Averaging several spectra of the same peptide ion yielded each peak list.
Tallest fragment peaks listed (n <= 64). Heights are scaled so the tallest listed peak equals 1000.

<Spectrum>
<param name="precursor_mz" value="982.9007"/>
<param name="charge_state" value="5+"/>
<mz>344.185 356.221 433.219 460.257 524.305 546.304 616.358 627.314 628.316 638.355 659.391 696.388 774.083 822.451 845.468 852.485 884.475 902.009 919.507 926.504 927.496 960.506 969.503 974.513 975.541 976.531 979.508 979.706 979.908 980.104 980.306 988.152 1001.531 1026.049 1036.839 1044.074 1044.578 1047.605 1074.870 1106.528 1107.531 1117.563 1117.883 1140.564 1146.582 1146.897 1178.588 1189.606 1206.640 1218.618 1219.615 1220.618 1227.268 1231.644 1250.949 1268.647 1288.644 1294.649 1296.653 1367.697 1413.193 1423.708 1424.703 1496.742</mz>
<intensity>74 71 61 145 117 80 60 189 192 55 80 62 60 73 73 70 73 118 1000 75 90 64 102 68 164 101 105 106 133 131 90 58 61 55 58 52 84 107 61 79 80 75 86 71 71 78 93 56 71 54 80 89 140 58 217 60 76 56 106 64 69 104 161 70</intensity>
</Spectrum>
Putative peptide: DYTDGMKVEALANFPIERDLVVDMTHFIESLEAIKPYIIGNSR
Est. probability: 90%
Modified residues: none | Chemical formula: C220H345N55O68S2 | Intensity explained: 54% | Bonds covered: 15 of 42 | Order not fixed by the main ion series: D1-V21, V22-D23, M24-T25, S30-E32, G40-R43
Marked peaks: 433.219 y4; 546.304 y5; 659.391 y6; 822.451 y7; 919.507 y8; 460.257 y8^2; 1047.605 y9; 524.305 y9^2; 616.358 y11^2; 845.468 y15^2; 902.009 y16^2; 975.541 y17^2; 1044.074 y18^2; 696.388 y18^3; 1189.606 b21^2; 1296.653 b23^2; 1036.839 b27^3; 1117.563 b29^3; 1227.268 b32^3; 1250.949 b33^3; 1288.644 b34^3; 979.508 precursor-NH3^5; 979.706 precursor-NH3^5+i; 979.908 precursor-NH3^5+2i; 980.104 precursor-NH3^5+3i; 1044.578 y18^2+i; 1117.883 b29^3+i

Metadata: Species of origin: Escherichia coli. How were the ions fragmented? By HCD.